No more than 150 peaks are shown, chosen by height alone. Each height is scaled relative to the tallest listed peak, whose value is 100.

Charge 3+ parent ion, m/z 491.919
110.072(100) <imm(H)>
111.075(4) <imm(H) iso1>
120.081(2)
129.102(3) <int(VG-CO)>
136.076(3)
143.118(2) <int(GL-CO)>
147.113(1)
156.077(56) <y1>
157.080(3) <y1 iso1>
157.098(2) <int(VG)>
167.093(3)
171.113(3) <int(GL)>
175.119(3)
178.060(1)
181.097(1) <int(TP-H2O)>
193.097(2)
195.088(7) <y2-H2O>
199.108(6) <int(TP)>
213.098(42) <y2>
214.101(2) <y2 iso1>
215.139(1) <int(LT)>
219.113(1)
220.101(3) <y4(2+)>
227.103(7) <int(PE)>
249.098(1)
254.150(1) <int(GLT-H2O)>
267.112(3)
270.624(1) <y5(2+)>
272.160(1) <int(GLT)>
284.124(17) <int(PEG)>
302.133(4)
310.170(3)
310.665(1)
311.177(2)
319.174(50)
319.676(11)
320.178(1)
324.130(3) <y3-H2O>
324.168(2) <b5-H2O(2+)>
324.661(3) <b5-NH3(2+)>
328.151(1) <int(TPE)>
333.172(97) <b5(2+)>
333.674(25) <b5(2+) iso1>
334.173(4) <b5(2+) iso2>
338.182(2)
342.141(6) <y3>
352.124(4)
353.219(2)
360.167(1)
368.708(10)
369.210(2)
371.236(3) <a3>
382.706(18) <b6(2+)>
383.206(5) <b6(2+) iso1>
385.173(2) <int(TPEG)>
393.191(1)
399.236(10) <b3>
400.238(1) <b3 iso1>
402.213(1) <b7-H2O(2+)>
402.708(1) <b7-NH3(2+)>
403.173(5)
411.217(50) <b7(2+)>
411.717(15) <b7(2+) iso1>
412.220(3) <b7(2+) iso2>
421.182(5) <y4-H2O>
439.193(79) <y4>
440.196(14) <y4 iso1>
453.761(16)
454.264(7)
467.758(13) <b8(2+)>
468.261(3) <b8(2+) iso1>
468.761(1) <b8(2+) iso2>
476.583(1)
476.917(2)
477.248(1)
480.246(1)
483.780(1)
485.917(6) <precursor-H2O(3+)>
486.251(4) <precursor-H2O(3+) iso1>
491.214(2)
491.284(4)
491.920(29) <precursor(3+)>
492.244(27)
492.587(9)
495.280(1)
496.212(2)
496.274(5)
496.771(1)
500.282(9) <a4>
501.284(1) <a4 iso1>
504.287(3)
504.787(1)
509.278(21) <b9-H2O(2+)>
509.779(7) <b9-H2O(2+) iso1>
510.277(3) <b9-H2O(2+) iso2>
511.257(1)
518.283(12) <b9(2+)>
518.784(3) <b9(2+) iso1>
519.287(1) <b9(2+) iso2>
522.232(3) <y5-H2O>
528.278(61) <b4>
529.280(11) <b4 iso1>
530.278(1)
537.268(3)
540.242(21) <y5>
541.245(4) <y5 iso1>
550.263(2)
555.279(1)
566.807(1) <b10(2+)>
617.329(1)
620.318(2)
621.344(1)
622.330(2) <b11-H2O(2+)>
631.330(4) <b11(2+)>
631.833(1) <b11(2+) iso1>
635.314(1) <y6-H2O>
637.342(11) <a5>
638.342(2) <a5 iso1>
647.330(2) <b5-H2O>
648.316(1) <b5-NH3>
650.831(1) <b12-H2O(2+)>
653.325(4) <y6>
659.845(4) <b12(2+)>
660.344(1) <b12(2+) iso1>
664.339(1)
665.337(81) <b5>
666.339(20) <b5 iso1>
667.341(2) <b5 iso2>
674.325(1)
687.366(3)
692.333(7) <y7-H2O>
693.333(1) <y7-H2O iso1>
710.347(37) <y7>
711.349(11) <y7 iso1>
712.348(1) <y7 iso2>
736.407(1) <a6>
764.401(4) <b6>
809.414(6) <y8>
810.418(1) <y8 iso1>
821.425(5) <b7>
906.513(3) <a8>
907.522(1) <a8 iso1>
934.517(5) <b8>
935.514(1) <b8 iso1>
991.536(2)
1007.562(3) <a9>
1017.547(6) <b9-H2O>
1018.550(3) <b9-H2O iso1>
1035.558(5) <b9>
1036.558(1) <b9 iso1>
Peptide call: RLEEHVGLTPEGH
Confidence: 0.99
Elemental formula: C63H100N20O21
Share of listed intensity explained: 83%
Backbone bonds with an ion: 10 of 12
Source protein: DUF4164 family protein (F7D13_08660, A0ABX6EI95)
Precursor neutral mass: 1472.735 Da

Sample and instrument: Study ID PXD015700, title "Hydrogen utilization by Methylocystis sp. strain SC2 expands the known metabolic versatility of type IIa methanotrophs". Source species: Methylocystis hydrogenophila. Conditions of this sample: strain: SC2; material: cells. The protein sample was treated with trypsin for digestion. Which instrument? Q Exactive.